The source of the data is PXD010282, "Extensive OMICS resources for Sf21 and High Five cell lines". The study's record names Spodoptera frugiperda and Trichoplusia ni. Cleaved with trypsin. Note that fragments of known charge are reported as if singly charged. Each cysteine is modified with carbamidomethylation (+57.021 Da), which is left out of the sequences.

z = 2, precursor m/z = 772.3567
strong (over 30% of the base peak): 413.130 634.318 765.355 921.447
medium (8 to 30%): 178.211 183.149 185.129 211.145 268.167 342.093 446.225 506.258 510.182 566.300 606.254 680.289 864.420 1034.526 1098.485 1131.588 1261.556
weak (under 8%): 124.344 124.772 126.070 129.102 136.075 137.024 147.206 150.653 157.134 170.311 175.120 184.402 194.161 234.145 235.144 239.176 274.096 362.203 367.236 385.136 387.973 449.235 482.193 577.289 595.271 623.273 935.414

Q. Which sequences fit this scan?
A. (-17.03)-QDDAPLGVMGAGSAGSK
Confidence: near certain

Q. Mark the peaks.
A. y(1)-18 (129.10), int(PL-28) (183.15), int(PL) (211.15), y(2) (234.15), int(PLG) (268.17), b(3) (342.09), y(4) (362.20), int(PLGV) (367.24), a(4) (385.14), b(4) (413.13), y(5) (449.24), y(6) (506.26), b(5) (510.18), y(13)^2 (566.30), y(7) (577.29), a(6) (595.27), b(6) (623.27), y(8) (634.32), b(7) (680.29), y(9) (765.36), y(10) (864.42), y(11) (921.45), y(12) (1034.53), y(13) (1131.59)

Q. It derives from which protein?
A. Ataxin-2-like protein (LOC113495904, A0A7E5VQT9, Trichoplusia ni), residues 335 to 351.

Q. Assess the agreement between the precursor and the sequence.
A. theoretical_mz=772.3565; error=+0.3 ppm.